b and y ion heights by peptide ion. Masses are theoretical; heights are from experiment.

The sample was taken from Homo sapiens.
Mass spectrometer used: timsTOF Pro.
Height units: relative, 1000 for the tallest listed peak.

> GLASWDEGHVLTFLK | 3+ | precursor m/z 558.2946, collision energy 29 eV
[
(260.20 278) y2
(508.31 497) y4
(621.40 272) y5
(672.85 681) y11²⁺
(707.34 1000) b13²⁺
(720.47 335) y6
(751.89 309) y13²⁺
(808.43 267) y14²⁺
(857.52 435) y7
(914.55 414) y8
(1158.62 157) y10
]

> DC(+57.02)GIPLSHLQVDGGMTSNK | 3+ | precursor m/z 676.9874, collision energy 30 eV
[
(276.06 854) b2
(333.09 543) b3
(687.33 1000) y13²⁺
(694.32 914) y7
(792.40 854) y15²⁺
(809.35 586) y8
(848.94 733) y16²⁺
(877.45 836) y17²⁺
(908.41 224) y9
(1036.47 405) y10
(1149.56 440) y11
]

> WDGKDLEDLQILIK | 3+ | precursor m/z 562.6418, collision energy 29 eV
[
(260.20 485) y2
(373.28 288) y3
(486.36 307) y4
(614.42 724) y5
(664.40 61) y11²⁺
(692.91 687) y12²⁺
(715.34 620) b6
(727.51 356) y6
(750.42 460) y13²⁺
(842.53 344) y7
(844.38 141) b7
(959.41 497) b8
(971.58 276) y8
(1084.66 1000) y9
(1200.55 301) b10
(1313.64 485) b11
]

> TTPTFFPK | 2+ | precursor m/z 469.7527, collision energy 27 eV
[
(244.17 825) y2
(391.23 384) y3
(538.30 397) y4
(639.35 280) y5
(736.40 1000) y6
(792.39 44) b7
]

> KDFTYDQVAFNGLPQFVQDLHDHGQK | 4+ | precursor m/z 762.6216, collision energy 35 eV
[
(332.19 267) y3
(417.71 349) y7²⁺
(449.70 364) b7²⁺
(469.25 285) y4
(492.25 106) b4
(534.75 219) b9²⁺
(584.28 217) y5
(588.79 179) y10²⁺
(655.31 502) b5
(662.33 135) y11²⁺
(693.82 271) b12²⁺
(721.34 396) y6
(726.35 197) y12²⁺
(770.34 526) b6
(774.88 1000) y13²⁺
(831.42 243) y14²⁺
(834.42 112) y7
(859.93 227) y15²⁺
(898.39 470) b7
(916.96 285) y16²⁺
(949.45 76) y8
(990.49 385) y17²⁺
(997.46 319) b8
(1026.01 100) y18²⁺
(1068.50 227) b9
(1077.51 80) y9
(1176.58 139) y10
(1215.57 291) b10
(1232.60 96) b21²⁺
(1323.64 88) y11
(1386.63 125) b12
(1451.70 265) y12
(1499.72 139) b13
(1548.76 126) y13
]

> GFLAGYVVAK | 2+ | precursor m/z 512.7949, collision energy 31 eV
[
(317.22 338) y3
(416.29 526) y4
(446.24 221) b5
(579.35 224) y5
(636.37 533) y6
(707.41 1000) y7
(820.49 456) y8
]

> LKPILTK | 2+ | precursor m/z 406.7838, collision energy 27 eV
[
(248.16 289) y2
(339.24 90) b3
(361.24 229) y3
(452.32 96) b4
(474.33 210) y4
(565.41 114) b5
(571.38 1000) y5
(699.48 106) y6
]

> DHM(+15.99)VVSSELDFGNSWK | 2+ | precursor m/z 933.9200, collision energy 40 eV
[
(253.09 709) b2
(333.19 1000) y2
(400.13 693) b3
(420.22 747) y3
(499.20 677) b4
(534.27 726) y4
(591.29 484) y5
(598.27 769) b5
(685.30 591) b6
(738.36 409) y6
(772.33 403) b7
(853.38 306) y7
(901.37 231) b8
(966.47 538) y8
(1014.46 274) b9
(1095.51 355) y9
(1129.48 328) b10
(1182.54 296) y10
(1269.57 409) y11
(1276.55 446) b11
(1368.64 280) y12
(1467.71 312) y13
]

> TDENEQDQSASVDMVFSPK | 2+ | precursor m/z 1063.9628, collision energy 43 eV
[
(244.17 878) y2
(331.20 922) y3
(460.17 661) b4
(478.27 792) y4
(577.33 861) y5
(589.21 713) b5
(708.37 617) y6
(717.27 304) b6
(823.40 748) y7
(832.30 1000) b7
(922.47 583) y8
(960.35 365) b8
(1009.50 496) y9
(1080.54 931) y10
(1118.42 513) b10
(1167.57 461) y11
(1295.63 426) y12
]

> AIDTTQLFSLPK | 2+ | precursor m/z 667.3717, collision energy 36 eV
[
(300.16 484) b3
(357.25 613) y3
(401.20 415) b4
(444.28 553) y4
(591.35 1000) y5
(630.31 502) b6
(704.43 244) y6
(743.39 475) b7
(832.49 747) y7
(890.46 171) b8
(933.54 641) y8
(1034.59 92) y9
(1149.61 396) y10
(1262.70 180) y11
]

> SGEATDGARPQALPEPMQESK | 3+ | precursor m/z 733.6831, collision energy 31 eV
[
(274.10 595) b3
(345.14 771) b4
(446.19 519) b5
(561.22 695) b6
(627.81 893) b13²⁺
(677.84 595) y12²⁺
(719.34 748) y6
(791.41 687) y14²⁺
(819.92 145) y15²⁺
(848.38 580) y7
(877.43 1000) y16²⁺
(927.95 802) y17²⁺
(945.43 595) y8
(963.47 603) y18²⁺
(1058.52 183) y9
(1141.52 305) b12
(1254.61 542) b13
]

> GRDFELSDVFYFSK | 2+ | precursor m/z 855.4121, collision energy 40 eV
[
(381.21 653) y3
(544.28 492) y4
(718.35 306) b6
(790.41 669) y6
(920.41 1000) b8
(992.47 452) y8
(1019.48 411) b9
(1166.55 597) b10
(1234.60 484) y10
(1329.61 758) b11
]

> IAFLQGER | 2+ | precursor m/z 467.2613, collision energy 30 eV
[
(361.18 398) y3
(489.24 387) y4
(602.33 268) y5
(749.39 707) y6
(820.43 1000) y7
]